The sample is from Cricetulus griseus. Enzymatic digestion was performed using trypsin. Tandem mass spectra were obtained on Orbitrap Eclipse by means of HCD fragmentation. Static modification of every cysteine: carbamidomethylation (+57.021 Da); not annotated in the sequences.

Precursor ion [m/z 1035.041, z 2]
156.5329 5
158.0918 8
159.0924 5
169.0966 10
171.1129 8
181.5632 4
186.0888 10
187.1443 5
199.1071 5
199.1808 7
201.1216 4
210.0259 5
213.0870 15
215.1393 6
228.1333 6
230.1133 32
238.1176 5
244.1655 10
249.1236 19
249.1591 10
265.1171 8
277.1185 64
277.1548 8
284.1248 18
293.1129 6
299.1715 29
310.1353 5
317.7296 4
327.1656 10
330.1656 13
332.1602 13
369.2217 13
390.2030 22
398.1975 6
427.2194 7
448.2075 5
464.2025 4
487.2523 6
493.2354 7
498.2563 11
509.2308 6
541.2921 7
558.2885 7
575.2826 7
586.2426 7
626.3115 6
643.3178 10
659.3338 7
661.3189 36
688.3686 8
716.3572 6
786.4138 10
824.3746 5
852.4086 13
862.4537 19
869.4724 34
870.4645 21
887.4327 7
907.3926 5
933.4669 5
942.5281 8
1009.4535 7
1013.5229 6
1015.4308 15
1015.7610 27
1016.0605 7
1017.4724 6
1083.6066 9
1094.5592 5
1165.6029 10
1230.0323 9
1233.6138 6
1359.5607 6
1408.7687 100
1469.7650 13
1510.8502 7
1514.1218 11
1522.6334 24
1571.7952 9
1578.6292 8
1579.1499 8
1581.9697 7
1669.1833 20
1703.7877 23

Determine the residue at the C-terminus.
K (lysine).

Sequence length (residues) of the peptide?
Length: 19 residues.

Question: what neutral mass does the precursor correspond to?
Taking the proton mass 1.00728 off the m/z and then multiplying by 2 gives 2068.067 Da.

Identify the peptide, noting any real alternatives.
TLDPAYPDITLPLNSDVPK
P(correct): 99%
Other candidates: none in contention

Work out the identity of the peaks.
187.1443: a2
215.1393: b2
244.1655: y2
284.1248: internal-DPA
330.1656: b3
332.1602: internal-PAY
427.2194: b4
498.2563: b5
626.3115: internal-PLNSDV
659.3338: y6
661.3189: b6
786.4138: y14^2
869.4724: y8
870.4645: y16^2
1083.6066: y10
1408.7687: y13